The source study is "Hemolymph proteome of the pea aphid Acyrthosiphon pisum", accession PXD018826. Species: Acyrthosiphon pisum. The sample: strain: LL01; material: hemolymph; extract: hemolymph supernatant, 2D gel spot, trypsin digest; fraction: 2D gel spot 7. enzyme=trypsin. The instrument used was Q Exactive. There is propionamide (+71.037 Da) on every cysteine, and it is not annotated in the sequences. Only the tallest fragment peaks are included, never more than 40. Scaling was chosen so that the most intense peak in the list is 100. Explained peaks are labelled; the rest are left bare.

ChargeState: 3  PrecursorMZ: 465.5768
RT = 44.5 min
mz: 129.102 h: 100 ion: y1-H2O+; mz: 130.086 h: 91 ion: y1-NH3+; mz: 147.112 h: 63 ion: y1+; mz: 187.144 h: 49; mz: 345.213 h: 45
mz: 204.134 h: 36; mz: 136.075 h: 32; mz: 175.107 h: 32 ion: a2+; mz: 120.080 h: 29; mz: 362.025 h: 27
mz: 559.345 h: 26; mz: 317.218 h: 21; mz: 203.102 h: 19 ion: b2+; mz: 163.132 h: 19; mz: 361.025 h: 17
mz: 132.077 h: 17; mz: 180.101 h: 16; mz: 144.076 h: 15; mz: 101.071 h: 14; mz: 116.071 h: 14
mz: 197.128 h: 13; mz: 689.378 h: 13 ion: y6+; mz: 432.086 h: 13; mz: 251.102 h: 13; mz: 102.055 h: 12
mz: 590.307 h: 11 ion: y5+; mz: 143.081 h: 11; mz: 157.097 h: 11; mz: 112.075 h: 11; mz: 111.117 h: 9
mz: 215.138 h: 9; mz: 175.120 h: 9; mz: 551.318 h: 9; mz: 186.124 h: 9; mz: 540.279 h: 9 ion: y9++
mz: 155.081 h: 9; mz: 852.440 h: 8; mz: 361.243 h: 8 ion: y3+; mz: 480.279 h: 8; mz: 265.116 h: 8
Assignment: TTIM[+15.9949]DKVNDTIK
Certainty: 99%
Molecular formula: C58H103N15O22S; Calculated monoisotopic mass: 1393.7123 Da; Precursor mass error: -2.7 ppm; Explained intensity: 39%; Bonds covered: 6 of 11; Measured neutral mass: 1393.709 Da